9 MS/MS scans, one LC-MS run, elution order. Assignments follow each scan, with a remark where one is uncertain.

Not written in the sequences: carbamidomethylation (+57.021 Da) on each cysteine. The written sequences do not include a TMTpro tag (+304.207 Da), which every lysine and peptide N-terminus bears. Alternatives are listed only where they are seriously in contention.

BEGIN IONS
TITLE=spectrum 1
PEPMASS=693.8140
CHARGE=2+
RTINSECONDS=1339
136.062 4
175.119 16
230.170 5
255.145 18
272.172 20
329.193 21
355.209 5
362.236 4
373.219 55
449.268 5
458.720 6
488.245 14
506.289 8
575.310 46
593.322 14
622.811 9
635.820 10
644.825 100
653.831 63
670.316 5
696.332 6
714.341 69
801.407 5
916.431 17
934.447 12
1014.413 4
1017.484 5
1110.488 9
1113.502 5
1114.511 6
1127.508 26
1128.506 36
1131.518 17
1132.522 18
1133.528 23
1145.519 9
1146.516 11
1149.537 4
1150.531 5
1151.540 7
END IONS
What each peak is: 175.119 y(1) +R | 272.172 y(2) +P | 373.219 y(3) +T | 488.245 y(4) +D | 714.341 y(6) +PE | 362.236 b(1) +G | 449.268 b(2) +S | 506.289 b(3) +G | 1014.413 b(7) | 255.145 y(2)-17 | 355.209 y(3)-18 | 696.332 y(6)-18 | 575.310 b(4)-98 | 801.407 b(6)-98 | 916.431 b(7)-98 | 1017.484 b(8)-98 | 644.825 p-98(2+)
Putative IDs: {"GSGS(+79.97)PEDTPR": "very high"}
Matched intensity: 55%
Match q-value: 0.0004

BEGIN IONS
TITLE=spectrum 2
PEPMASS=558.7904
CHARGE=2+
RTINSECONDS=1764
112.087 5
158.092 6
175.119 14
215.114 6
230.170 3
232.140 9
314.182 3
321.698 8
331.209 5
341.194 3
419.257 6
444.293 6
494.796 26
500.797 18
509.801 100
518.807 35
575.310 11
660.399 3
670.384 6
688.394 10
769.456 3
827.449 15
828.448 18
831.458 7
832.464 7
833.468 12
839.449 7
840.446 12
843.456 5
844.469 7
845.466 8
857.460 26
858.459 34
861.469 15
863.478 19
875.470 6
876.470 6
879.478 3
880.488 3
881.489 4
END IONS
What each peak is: 175.119 y(1) +R | 232.140 y(2) +G | 331.209 y(3) +V | 444.293 y(4) +I | 419.257 b(1) +N | 158.092 y(1)-17 | 215.114 y(2)-17 | 314.182 y(3)-17 | 575.310 b(3)-98 | 688.394 b(4)-98 | 509.801 p-98(2+) | 112.087 R-17 immonium
Putative IDs: {"NSS(+79.97)IVGR": "low", "NS(+79.97)SIVGR": "very low"}
The site of the modification is ambiguous.

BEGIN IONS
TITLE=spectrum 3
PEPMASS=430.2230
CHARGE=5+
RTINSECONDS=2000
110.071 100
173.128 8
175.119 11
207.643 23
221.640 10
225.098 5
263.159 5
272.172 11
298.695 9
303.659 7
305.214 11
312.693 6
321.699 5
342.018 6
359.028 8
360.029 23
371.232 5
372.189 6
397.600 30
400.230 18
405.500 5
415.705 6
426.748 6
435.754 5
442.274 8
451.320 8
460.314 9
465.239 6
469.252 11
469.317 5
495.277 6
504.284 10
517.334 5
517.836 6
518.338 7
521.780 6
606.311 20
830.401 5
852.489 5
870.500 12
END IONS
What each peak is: 175.119 y(1) +R | 400.230 y(3) +PQ | 442.274 b(1) +H | 221.640 b(1)(2+) | 321.699 b(3)(2+) +TV | 371.232 b(4)(2+) +V | 870.500 b(5) +E | 435.754 b(5)(2+) | 504.284 b(6)(2+) +H | 469.252 y(4)-98 | 606.311 y(5)-98 | 303.659 y(5)-98(2+) | 372.189 y(6)-98(2+) | 830.401 y(7)-98 | 415.705 y(7)-98(2+) | 465.239 y(8)-98(2+) | 521.780 y(9)-98(2+) | 263.159 b(2)-18(2+) | 312.693 b(3)-18(2+) | 852.489 b(5)-18 | 426.748 b(5)-18(2+) | 495.277 b(6)-18(2+) | 225.098 int. SH | 110.071 H immonium | 305.214 tag ion
Putative IDs: {"HTVVEHLVSHHS(+79.97)PQR": "very high"}
Matched intensity: 65%

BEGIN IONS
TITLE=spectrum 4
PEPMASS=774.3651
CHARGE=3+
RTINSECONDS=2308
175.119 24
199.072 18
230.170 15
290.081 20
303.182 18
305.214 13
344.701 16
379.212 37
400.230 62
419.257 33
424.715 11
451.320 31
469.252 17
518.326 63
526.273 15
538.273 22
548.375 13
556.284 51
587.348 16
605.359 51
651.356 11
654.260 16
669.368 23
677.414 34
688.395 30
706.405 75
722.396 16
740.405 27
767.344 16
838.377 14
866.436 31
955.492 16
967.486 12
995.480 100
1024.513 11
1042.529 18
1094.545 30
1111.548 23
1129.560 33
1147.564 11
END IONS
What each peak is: 175.119 y(1) +R | 400.230 y(3) +PQ | 654.260 y(5) +SS(+79.97) | 767.344 y(6) +I | 838.377 y(7) +A | 419.257 b(1) +N | 518.326 b(2) +V | 605.359 b(3) +S | 706.405 b(4) +T | 866.436 b(5) +C | 995.480 b(6) +E | 1094.545 b(7) +V | 469.252 y(4)-98 | 556.284 y(5)-98 | 669.368 y(6)-98 | 740.405 y(7)-98 | 955.492 y(9)-98 | 1042.529 y(10)-98 | 1129.560 y(11)-98 | 587.348 b(3)-18 | 688.395 b(4)-18 | 967.486 a(6) | 290.081 int. CE | 305.214 tag ion
Putative IDs: {"NVSTCEVSSSQAISS(+79.97)PQR": "very high"}
Matched intensity: 72%
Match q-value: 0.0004

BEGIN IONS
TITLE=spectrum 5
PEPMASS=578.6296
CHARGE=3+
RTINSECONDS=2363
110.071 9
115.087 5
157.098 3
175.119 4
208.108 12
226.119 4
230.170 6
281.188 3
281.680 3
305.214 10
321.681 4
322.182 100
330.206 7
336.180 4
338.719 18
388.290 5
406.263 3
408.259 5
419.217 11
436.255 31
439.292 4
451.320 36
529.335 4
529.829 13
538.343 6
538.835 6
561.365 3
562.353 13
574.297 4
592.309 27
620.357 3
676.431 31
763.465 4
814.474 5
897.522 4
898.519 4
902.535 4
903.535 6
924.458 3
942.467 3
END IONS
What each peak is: 451.320 y(1) +K | 676.431 y(3) +PQ | 338.719 y(3)(2+) | 763.465 y(4) +S | 436.255 b(1) +M | 561.365 y(2)-18 | 562.353 y(2)-17 | 281.680 y(2)-17(2+) | 330.206 y(3)-17(2+) | 592.309 b(3)-98 | 408.259 a(1) | 226.119 int. PQ | 305.214 tag ion
Putative IDs: {"MSS(+79.97)PPSSPQK": "moderate", "MS(+79.97)SPPSSPQK": "very low", "MSSPPS(+79.97)SPQK": "very low"}
The site of the modification is ambiguous.

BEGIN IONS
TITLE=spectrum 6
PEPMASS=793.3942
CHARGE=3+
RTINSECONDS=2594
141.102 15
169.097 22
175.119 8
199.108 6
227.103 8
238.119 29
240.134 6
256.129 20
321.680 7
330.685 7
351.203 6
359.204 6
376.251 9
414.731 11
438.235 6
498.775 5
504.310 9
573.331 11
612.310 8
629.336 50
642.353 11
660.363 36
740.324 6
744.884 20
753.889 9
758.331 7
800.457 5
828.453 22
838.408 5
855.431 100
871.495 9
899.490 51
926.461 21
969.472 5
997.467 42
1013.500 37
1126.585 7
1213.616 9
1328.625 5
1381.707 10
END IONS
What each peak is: 175.119 y(1) +R | 629.336 y(6) | 855.431 y(8) +PE | 926.461 y(9) +A | 1013.500 y(10) +S | 1126.585 y(11) +L | 1213.616 y(12) +S | 1381.707 y(14) +PA | 376.251 b(1) +A | 504.310 b(2) +Q | 997.467 b(7) | 612.310 y(6)-17 | 838.408 y(8)-17 | 573.331 b(3)-98 | 660.363 b(4)-98 | 740.324 b(4)-18 | 828.453 b(6)-98 | 899.490 b(7)-98 | 969.472 a(7) | 141.102 int. PA-28 | 169.097 int. PA | 199.108 int. PE-28 | 227.103 int. PE | 238.119 int. SPA-18 | 240.134 int. PAA | 256.129 int. SPA
Putative IDs: {"AQS(+79.97)SPAAPASLSAPEPASQAR": "low", "AQSS(+79.97)PAAPASLSAPEPASQAR": "low"}
The site of the modification is ambiguous.

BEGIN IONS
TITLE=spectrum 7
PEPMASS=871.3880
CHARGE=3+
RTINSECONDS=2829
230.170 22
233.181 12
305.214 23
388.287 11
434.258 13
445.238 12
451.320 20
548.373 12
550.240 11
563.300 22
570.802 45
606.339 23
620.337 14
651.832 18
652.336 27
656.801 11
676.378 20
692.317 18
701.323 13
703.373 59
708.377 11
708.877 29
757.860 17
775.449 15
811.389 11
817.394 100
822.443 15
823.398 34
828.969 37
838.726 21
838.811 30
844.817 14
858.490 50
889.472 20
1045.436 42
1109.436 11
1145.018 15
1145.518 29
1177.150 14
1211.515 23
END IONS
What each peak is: 550.240 y(5) | 1109.436 y(10) | 570.802 b(8)(2+) | 620.337 b(9)(2+) +V | 1045.436 y(10)-64 | 703.373 b(11)-98(2+) | 838.726 p-98(3+) | 305.214 tag ion
Putative IDs: {"SSETGAFRVPS(+79.97)PGM(+15.99)EEAGCSR": "low"}

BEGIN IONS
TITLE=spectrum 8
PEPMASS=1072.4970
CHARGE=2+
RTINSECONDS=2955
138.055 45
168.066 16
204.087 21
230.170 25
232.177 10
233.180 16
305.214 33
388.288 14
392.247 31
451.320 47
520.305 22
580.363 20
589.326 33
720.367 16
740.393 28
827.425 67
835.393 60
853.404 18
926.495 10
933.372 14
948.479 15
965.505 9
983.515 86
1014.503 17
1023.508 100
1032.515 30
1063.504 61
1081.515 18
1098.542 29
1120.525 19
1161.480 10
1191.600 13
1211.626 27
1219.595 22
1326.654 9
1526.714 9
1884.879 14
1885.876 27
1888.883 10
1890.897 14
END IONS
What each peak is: 451.320 y(1) +K | 580.363 y(2) +E | 740.393 y(3) +C | 827.425 y(4) +S | 926.495 y(5) +V | 983.515 y(6) +G | 1098.542 y(7) +D | 1211.626 y(8) +I | 1326.654 y(9) +D | 392.247 b(1) +S | 520.305 b(2) +Q | 933.372 b(5) +S(+79.97)MD | 1161.480 b(7) +ID | 965.505 y(6)-18 | 1081.515 y(7)-17 | 1526.714 y(11)-98 | 589.326 b(3)-98 | 720.367 b(4)-98 | 835.393 b(5)-98 | 948.479 b(6)-98 | 1120.525 b(8)-98 | 1219.595 b(9)-98 | 1023.508 p-98(2+) | 305.214 tag ion
Putative IDs: {"SQS(+79.97)MDIDGVSCEK": "very high"}
Matched intensity: 68%
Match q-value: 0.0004

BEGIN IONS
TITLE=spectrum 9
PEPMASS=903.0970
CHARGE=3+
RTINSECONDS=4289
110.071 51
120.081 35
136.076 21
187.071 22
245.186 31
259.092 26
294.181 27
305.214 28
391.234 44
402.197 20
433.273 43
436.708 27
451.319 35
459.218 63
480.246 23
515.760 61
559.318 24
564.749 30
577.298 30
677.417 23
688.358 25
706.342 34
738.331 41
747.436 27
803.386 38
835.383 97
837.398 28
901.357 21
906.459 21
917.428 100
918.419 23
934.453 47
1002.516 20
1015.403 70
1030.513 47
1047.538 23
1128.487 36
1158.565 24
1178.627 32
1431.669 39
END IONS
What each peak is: 245.186 y(2) +LL | 1178.627 y(11) | 433.273 b(1) +Q | 901.357 b(5) | 1015.403 b(6) +N | 1128.487 b(7) +L | 559.318 b(3)-98 | 688.358 b(4)-98 | 803.386 b(5)-98 | 917.428 b(6)-98 | 1030.513 b(7)-98 | 1158.565 b(8)-98 | 1431.669 b(11)-98 | 294.181 int. PPV | 391.234 int. PPPV | 480.246 int. PPVGE | 577.298 int. PPPVGE | 305.214 tag ion
Putative IDs: {"QGS(+79.97)EDNLQGTDPPPVGEEEVLL": "high"}
Matched intensity: 47%
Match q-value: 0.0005

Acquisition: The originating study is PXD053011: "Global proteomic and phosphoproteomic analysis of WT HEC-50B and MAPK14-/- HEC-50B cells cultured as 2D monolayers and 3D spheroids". Species sampled: Homo sapiens. Sample details: strain: HEC-50B; material: cells; time: 12 days culture; extract: phosphopeptides (Fe-NTA enrichment); mixed conditions: wild type and MAPK14 knockout, 2D monolayer and 3D spheroid; fraction: 2. Enzyme used for proteolysis: trypsin. Instrument: Orbitrap Exploris 480, HCD.